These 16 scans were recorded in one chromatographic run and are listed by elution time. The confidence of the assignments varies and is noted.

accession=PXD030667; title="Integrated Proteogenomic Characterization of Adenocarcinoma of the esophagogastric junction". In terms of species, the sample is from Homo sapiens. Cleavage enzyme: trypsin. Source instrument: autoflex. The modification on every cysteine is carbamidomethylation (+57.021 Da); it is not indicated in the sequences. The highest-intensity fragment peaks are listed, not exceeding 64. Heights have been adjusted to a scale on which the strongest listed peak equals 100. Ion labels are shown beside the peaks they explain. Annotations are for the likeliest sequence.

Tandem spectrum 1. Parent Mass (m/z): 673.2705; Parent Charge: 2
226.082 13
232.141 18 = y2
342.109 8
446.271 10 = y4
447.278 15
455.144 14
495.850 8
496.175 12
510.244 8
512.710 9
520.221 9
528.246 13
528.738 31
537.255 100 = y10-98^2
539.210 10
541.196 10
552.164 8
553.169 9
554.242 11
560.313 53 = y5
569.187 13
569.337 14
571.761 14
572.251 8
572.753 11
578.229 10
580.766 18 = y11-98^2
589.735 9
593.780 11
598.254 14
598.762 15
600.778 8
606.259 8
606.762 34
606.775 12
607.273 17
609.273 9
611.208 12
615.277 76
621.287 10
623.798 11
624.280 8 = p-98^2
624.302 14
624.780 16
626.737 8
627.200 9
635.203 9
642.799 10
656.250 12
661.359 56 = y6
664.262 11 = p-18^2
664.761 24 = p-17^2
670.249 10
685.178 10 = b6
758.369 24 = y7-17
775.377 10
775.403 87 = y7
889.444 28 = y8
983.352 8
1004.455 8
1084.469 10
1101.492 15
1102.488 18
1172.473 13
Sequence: SSS(+79.97)DNNTNTLGR (confidence 70%); else SS(+79.97)SDNNTNTLGR (confidence 20%)
These differ only in where the modification sits.
Taxon: Homo sapiens

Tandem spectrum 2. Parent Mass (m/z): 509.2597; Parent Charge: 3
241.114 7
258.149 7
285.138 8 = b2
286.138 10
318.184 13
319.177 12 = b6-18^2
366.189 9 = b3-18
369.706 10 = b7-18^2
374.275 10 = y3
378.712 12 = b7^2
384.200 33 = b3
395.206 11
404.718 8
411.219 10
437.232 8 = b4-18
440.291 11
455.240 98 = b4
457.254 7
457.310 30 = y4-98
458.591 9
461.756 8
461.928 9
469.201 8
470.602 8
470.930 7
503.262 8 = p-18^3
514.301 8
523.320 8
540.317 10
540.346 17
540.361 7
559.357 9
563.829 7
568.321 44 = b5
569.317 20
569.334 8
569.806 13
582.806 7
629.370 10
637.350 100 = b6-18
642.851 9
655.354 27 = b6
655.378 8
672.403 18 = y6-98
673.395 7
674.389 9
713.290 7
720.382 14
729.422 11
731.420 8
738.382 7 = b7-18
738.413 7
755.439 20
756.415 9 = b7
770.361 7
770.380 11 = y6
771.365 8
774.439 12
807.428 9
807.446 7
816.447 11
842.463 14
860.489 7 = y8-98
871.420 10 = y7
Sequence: HFVALSTNTT(+79.97)KVK (confidence 90%); else HFVALSTNT(+79.97)TKVK (confidence 10%)
These differ only in where the modification sits.
Molecular formula: C65H109N18O22P
Taxon: Homo sapiens

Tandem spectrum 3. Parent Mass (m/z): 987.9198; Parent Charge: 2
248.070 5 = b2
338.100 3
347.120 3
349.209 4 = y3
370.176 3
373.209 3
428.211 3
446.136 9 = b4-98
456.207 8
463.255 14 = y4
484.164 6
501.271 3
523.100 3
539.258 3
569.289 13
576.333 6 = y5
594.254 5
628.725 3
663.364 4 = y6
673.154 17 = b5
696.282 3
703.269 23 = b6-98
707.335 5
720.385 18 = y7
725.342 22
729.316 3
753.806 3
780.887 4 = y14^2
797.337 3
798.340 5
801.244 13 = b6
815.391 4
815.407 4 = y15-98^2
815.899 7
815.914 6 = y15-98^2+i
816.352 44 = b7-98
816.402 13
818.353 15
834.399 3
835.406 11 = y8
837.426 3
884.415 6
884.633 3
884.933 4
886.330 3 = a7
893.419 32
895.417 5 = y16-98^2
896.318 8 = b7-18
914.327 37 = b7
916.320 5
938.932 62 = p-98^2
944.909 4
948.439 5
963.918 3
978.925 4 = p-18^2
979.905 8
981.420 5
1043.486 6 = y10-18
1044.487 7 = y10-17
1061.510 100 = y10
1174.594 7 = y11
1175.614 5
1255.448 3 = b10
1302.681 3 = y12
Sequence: SCS(+79.97)EEKIPEDGSLNTTK (confidence 98%)
Molecular formula: C76H128N21O36PS
Taxon: Homo sapiens

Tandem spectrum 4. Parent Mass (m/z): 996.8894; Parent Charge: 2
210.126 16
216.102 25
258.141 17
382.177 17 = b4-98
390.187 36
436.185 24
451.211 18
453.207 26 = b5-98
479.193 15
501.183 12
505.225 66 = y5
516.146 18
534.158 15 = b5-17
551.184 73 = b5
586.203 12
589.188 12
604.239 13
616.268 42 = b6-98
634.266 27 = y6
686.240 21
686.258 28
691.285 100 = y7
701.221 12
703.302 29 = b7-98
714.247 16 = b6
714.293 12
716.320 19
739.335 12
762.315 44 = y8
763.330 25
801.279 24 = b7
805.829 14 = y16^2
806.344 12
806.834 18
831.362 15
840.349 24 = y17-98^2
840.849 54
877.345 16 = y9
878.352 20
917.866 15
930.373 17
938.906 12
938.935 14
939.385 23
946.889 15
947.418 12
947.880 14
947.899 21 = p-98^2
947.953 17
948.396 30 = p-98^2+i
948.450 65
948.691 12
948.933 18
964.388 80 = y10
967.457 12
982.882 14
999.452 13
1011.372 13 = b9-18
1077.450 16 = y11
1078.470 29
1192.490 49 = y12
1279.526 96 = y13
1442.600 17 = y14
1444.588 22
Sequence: TNS(+79.97)PAYSDISDAGEDGEGK (confidence 95%)
Molecular formula: C77H118N21O39P
Taxon: Homo sapiens

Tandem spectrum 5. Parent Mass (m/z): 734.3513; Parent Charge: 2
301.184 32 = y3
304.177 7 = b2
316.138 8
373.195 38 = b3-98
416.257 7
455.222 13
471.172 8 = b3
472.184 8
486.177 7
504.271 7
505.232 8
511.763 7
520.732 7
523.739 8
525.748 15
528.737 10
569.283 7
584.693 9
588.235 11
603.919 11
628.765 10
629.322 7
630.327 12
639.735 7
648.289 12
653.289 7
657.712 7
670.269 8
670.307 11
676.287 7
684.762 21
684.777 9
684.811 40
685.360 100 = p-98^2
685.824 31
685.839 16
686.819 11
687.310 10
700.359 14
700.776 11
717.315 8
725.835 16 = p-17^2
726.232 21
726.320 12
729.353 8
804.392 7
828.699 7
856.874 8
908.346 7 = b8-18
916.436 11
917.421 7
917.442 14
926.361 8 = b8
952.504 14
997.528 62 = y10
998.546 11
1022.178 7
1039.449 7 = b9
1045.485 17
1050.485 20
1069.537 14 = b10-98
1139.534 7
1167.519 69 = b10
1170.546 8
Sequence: RFS(+79.97)PPSSSLQPGK (confidence 90%)
Molecular formula: C61H99N18O22P
Taxon: Homo sapiens

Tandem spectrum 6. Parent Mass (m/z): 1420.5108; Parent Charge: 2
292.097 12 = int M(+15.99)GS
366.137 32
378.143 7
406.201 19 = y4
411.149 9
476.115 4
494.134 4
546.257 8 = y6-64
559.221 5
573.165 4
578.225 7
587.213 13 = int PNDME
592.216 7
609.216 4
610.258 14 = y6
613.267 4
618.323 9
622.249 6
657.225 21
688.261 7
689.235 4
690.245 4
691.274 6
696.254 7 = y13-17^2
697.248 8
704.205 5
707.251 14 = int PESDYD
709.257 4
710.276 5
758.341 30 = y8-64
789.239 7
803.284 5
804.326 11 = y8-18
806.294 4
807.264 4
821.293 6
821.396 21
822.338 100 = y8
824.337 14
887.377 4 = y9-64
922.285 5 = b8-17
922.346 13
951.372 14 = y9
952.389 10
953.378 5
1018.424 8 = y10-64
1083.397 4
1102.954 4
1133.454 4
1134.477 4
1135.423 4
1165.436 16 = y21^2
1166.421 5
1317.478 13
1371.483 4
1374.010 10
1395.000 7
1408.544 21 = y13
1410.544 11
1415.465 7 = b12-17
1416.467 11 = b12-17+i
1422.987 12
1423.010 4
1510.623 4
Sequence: QNST(+79.97)PESDYDNTPNDMEPDGM(+15.99)GSSR (confidence 55%); else QNS(+79.97)TPESDYDNTPNDMEPDGM(+15.99)GSSR (confidence 30%)
These differ only in where the modification sits.
Taxon: Homo sapiens

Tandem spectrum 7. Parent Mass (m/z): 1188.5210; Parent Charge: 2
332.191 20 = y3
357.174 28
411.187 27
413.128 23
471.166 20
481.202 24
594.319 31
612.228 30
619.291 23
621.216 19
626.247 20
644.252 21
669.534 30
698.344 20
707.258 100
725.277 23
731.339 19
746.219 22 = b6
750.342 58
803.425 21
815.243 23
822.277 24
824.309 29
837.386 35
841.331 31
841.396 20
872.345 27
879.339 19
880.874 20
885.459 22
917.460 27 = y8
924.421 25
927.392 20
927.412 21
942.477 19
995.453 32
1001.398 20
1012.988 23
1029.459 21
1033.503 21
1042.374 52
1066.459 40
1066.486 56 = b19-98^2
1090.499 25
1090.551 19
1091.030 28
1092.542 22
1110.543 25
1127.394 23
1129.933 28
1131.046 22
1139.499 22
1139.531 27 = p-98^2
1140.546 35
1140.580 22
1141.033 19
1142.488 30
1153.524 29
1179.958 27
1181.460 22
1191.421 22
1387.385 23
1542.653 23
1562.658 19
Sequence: RSS(+79.97)S(+79.97)PAELDLKDDLQQTQGK (confidence 30%); else RS(+79.97)SS(+79.97)PAELDLKDDLQQTQGK (confidence 20%); else RS(+79.97)S(+79.97)SPAELDLKDDLQQTQGK (confidence 10%)
These differ only in where the modification sits.

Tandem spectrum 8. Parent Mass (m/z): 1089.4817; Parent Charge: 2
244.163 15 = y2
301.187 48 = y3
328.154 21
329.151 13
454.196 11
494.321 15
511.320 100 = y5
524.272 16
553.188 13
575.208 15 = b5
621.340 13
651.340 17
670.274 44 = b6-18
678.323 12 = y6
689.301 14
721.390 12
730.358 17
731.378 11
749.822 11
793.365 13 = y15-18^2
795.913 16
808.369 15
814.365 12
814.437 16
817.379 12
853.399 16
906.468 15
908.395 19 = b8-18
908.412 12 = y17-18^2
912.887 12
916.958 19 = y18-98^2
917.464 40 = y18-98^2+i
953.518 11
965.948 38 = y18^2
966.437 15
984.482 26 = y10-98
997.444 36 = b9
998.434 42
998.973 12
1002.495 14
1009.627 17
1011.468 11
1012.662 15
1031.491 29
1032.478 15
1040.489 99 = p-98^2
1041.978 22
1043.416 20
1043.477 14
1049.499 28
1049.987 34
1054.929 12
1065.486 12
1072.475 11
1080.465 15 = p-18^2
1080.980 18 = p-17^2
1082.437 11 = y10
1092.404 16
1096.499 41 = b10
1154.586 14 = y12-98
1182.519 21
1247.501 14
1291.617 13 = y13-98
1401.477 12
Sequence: SCPETLTHAVGMSES(+79.97)PIGPK (confidence 85%)
Molecular formula: C88H145N24O34PS2
Taxon: Homo sapiens

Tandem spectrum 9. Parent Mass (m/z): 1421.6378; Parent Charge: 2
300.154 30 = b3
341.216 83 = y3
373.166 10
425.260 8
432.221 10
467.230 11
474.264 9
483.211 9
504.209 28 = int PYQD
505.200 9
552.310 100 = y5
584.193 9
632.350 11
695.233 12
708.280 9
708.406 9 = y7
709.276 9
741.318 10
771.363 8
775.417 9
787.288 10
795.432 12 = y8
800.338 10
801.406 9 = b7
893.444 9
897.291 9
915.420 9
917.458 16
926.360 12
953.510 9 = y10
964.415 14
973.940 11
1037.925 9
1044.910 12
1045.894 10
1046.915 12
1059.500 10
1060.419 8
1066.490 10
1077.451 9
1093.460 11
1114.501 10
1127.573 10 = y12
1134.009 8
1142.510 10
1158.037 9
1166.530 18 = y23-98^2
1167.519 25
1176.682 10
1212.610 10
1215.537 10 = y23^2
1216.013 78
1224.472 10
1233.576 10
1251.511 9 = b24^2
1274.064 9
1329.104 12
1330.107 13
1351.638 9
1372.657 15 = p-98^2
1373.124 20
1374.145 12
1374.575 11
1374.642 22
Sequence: ADLIPYQDS(+79.97)PEGPDHSSASSGVPNPPK (confidence 55%); else ADLIPYQDSPEGPDHSS(+79.97)ASSGVPNPPK (confidence 15%); else ADLIPYQDSPEGPDHS(+79.97)SASSGVPNPPK (confidence 15%)
These differ only in where the modification sits.
Taxon: Homo sapiens

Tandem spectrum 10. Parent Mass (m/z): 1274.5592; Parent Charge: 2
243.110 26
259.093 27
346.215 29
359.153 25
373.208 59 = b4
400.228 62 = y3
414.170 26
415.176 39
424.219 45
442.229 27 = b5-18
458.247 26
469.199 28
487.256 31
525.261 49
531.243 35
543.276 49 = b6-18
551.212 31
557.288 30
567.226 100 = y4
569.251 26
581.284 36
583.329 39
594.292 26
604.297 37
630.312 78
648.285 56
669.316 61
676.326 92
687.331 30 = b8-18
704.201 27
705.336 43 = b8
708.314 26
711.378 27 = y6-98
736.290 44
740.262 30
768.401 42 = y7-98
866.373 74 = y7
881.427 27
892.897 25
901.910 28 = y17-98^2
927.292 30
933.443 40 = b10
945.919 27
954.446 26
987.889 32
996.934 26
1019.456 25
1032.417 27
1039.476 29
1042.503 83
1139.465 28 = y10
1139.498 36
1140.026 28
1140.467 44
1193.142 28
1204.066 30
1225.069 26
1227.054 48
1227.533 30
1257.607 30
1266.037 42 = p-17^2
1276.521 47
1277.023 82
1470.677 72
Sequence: ATLSSTSGLDLM(+15.99)SESGEGEIS(+79.97)PQR (confidence 90%)
Molecular formula: C99H167N28O46PS
Taxon: Homo sapiens

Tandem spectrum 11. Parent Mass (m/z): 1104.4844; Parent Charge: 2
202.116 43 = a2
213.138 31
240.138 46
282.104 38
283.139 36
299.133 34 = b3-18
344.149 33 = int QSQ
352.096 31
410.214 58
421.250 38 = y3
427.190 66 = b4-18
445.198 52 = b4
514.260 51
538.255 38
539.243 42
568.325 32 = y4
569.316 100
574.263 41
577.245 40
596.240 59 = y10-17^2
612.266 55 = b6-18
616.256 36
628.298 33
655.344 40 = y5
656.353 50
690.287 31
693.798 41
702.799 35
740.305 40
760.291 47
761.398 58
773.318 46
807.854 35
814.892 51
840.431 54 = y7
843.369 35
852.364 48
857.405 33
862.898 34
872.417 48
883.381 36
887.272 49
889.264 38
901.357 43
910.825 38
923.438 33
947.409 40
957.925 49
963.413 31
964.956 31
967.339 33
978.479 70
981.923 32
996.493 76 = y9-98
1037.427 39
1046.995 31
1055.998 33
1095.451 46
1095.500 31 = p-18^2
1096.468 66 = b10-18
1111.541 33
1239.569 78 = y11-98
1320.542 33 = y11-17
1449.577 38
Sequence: TQSQQGLQENSS(+79.97)GQSFFVR (confidence 55%); else TQSQQGLQENS(+79.97)SGQSFFVR (confidence 30%)
These differ only in where the modification sits.
Taxon: Homo sapiens

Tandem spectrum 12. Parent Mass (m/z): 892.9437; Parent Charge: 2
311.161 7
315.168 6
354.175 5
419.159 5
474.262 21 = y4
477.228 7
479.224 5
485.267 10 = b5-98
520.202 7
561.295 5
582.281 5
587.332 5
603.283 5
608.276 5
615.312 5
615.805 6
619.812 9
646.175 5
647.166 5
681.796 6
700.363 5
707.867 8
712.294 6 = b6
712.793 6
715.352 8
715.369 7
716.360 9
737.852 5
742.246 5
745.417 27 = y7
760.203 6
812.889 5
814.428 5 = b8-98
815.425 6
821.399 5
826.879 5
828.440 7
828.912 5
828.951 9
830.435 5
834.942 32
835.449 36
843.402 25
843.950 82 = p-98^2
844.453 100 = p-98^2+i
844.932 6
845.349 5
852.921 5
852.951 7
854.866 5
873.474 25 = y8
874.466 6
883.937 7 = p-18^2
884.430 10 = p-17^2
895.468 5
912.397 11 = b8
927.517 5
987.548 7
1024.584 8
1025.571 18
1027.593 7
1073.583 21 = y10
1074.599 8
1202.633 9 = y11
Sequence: KSSS(+79.97)LESLQTAVAEVR (confidence 35%); else KSS(+79.97)SLESLQTAVAEVR (confidence 25%); else KS(+79.97)SSLESLQTAVAEVR (confidence 25%)
These differ only in where the modification sits.
Taxon: Homo sapiens

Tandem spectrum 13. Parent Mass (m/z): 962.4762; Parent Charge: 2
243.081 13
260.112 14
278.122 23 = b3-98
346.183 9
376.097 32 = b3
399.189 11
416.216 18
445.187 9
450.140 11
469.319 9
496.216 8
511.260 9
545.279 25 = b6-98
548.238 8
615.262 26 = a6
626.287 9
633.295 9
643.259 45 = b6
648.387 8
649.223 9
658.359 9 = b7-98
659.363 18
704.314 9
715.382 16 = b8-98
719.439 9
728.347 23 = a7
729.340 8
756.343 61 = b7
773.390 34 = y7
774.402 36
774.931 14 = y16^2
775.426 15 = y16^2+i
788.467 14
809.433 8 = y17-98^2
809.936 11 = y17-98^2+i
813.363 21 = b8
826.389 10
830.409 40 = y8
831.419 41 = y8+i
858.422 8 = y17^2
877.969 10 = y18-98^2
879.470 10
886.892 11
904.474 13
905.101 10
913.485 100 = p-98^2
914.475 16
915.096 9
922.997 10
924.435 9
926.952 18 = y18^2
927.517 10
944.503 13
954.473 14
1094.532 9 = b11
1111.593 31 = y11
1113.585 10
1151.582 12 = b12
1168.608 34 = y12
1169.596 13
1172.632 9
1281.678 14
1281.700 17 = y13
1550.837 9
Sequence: AHS(+79.97)PGLLGPALGPPYPSGR (confidence 90%)
Molecular formula: C84H131N24O26P
Taxon: Homo sapiens

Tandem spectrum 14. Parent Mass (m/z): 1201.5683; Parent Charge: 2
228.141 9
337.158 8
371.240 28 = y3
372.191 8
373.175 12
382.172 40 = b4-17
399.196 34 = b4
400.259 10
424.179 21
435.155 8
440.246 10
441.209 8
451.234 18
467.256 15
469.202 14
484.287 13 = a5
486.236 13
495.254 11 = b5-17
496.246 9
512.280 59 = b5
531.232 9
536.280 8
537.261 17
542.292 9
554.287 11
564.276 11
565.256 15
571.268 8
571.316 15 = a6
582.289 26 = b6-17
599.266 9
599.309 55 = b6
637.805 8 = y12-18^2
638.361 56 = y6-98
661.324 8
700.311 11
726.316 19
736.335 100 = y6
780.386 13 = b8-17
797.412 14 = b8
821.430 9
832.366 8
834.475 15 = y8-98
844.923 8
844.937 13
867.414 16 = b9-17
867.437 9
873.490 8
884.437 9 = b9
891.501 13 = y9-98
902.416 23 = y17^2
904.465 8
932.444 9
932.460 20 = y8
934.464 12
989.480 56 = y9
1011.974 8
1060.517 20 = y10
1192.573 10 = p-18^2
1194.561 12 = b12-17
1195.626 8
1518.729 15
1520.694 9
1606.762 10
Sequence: GNLNLSPTSPETMAGPVPTS(+79.97)PVR (confidence 85%)
Molecular formula: C99H165N28O37PS
Taxon: Homo sapiens

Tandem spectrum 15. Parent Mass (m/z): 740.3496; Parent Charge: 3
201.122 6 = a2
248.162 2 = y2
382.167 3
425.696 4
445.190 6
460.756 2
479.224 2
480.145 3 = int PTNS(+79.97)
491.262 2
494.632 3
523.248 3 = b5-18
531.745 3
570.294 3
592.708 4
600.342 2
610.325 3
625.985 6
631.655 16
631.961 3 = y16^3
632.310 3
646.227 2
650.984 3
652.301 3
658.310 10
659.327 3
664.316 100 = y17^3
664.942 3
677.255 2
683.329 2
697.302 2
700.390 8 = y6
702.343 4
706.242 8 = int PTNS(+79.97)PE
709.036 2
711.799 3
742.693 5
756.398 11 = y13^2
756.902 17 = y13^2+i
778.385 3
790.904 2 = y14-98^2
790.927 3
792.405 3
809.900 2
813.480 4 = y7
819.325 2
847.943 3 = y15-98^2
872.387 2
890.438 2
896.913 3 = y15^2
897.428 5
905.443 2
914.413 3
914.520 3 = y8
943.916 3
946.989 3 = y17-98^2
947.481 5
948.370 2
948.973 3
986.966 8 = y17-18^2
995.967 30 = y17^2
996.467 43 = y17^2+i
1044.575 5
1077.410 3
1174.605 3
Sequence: DIPTNS(+79.97)PELEETLTHTITK (confidence 90%)
Molecular formula: C92H152N23O38P
Taxon: Homo sapiens

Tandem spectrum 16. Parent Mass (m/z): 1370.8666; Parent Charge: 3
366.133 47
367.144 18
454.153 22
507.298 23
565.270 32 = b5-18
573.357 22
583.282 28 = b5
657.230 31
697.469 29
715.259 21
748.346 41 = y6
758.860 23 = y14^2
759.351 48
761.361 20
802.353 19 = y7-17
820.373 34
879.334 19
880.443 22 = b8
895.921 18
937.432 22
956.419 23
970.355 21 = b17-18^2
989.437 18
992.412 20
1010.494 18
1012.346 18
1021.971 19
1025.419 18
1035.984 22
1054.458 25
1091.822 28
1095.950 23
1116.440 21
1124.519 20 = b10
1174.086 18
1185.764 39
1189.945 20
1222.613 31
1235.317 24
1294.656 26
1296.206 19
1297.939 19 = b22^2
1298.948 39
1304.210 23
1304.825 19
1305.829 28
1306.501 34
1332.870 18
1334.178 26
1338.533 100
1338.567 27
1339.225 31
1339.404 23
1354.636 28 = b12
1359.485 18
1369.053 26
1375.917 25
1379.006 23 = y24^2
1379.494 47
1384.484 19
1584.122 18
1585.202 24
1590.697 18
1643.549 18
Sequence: EAPERPSLEDTEPS(+79.97)DS(+79.97)GDEMM(+15.99)DPASLEAEADQGLCR (confidence 25%); else EAPERPSLEDTEPS(+79.97)DS(+79.97)GDEM(+15.99)MDPASLEAEADQGLCR (confidence 20%); else EAPERPSLEDTEPS(+79.97)DSGDEM(+15.99)MDPAS(+79.97)LEAEADQGLCR (confidence 5%); else EAPERPSLEDTEPSDS(+79.97)GDEM(+15.99)MDPAS(+79.97)LEAEADQGLCR (confidence 5%)
These differ only in where the modification sits.